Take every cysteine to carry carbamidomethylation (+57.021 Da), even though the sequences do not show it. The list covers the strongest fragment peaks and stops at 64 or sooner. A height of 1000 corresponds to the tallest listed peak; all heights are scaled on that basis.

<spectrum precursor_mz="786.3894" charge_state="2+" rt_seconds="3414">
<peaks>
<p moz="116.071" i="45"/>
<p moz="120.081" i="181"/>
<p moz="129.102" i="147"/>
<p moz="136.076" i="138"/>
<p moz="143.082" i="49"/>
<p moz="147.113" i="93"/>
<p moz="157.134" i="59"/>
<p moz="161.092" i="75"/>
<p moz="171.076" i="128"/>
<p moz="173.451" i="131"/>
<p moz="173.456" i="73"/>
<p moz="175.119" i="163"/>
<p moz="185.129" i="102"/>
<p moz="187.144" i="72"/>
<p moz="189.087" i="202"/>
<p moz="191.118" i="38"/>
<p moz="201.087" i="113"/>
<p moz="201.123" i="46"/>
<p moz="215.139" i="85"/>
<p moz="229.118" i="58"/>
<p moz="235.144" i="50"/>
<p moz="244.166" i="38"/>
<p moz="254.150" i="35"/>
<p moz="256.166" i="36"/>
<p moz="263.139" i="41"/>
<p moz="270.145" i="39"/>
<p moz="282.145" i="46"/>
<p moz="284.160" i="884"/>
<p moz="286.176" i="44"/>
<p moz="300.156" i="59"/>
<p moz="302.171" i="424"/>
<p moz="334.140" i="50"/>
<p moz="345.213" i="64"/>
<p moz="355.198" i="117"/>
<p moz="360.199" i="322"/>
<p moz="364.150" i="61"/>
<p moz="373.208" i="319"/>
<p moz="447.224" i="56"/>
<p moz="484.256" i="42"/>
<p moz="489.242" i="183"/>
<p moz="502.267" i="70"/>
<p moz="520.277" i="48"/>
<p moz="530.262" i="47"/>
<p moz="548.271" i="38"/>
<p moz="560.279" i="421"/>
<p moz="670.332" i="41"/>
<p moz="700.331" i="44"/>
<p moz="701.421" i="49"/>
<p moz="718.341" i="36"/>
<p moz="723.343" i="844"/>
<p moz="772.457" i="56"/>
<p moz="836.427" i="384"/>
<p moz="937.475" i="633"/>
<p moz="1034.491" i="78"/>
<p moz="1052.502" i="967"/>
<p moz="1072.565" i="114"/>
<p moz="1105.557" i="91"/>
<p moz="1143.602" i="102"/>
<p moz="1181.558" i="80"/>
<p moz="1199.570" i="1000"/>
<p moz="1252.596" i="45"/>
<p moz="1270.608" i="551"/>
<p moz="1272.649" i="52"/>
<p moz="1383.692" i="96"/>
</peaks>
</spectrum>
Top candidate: STLAFDTLYAEGQR, firm, 99%
Modifications: none | Elemental formula: C69H106N18O24 | Theoretical neutral mass: 1570.7627 Da | Mass error: +1.0 ppm | Share of listed intensity explained: 84% | Bond coverage: 11 of 13 | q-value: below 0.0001 | Measured neutral mass: 1570.764 Da | Order not shown by the fragments: S1-T2, G12-Q13
Fragment annotation:
m/z 1199.570: y(10)
m/z 1052.502: y(9)
m/z 284.160: b(3)-H2O
m/z 723.343: y(6)
m/z 937.475: y(8)
m/z 1270.608: y(11)
m/z 302.171: b(3)
m/z 560.279: y(5)
m/z 836.427: y(7)
m/z 360.199: y(3)
m/z 373.208: b(4)
m/z 189.087: b(2)
m/z 489.242: y(4)
m/z 120.081: imm. F
m/z 175.119: y(1)
m/z 136.076: imm. Y
m/z 171.076: b(2)-H2O
m/z 355.198: b(4)-H2O
m/z 201.087: internal AE
m/z 185.129: internal LA
m/z 1383.692: y(12)
m/z 215.139: internal TL
m/z 1181.558: y(10)-H2O
m/z 1034.491: y(9)-H2O
m/z 161.092: a(2)
m/z 187.144: internal TL-CO
m/z 502.267: b(5)-H2O
m/z 345.213: a(4)
m/z 364.150: internal FDT
m/z 157.134: internal LA-CO
m/z 447.224: internal LAFD
m/z 334.140: internal AFD
m/z 520.277: b(5)
m/z 1252.596: y(11)-H2O
m/z 286.176: internal TLA
m/z 718.341: b(7)-H2O

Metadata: Species in the dataset: Sulfurospirillum multivorans and Sulfurospirillum cavolei NBRC 109482. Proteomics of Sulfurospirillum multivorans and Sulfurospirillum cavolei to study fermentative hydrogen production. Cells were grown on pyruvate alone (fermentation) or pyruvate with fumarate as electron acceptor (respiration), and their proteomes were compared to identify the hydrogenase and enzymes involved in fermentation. Experimental condition: material: cells; extract: crude extract, short SDS gel cleanup. The peptides result from digestion with trypsin. Acquisition details: instrument Orbitrap Fusion, fragmentation HCD.